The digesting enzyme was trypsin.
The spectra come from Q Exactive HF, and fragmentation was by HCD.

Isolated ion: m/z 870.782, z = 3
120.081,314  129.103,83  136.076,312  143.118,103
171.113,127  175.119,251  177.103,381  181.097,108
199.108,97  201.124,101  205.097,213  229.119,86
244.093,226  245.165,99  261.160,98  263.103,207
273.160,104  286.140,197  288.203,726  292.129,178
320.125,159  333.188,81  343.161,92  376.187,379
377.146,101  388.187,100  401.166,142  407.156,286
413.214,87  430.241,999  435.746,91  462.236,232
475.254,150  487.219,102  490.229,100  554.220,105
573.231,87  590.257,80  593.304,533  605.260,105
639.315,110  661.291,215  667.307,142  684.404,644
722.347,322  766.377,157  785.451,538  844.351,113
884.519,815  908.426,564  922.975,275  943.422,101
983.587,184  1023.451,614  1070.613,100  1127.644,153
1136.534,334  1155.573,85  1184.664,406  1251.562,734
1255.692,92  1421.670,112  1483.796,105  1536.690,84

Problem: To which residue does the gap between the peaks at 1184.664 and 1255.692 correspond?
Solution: A residue mass of 71.037, that of alanine (A), matches the observed gap of 71.028.

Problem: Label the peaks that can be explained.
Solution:
884.519  y8
288.203  y2
684.404  y6
785.451  y7
1184.664  y12
376.187  DFL internal
120.081  imm(F)
136.076  imm(Y)
407.156  b3
922.975  y19++
175.119  y1
983.587  y9
292.129  b2
766.377  b6
1127.644  y11
475.254  DFLV internal
667.307  b5
639.315  a5
554.220  b4
1483.796  y16
1070.613  y10
1255.692  y13
590.257  PTYGGN internal

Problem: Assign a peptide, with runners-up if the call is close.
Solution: YQDFLVPTYGGNAGGSVVTPIADIR
Probability correct: 99%

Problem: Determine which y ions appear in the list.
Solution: y1, y2, y6, y7, y8, y9, y10, y11, y12, y13, y16 and y19.

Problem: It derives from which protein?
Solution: Alpha-adducin-like (LOC116296815, A0A6P8HWJ8, Actinia tenebrosa), residues 80 to 104.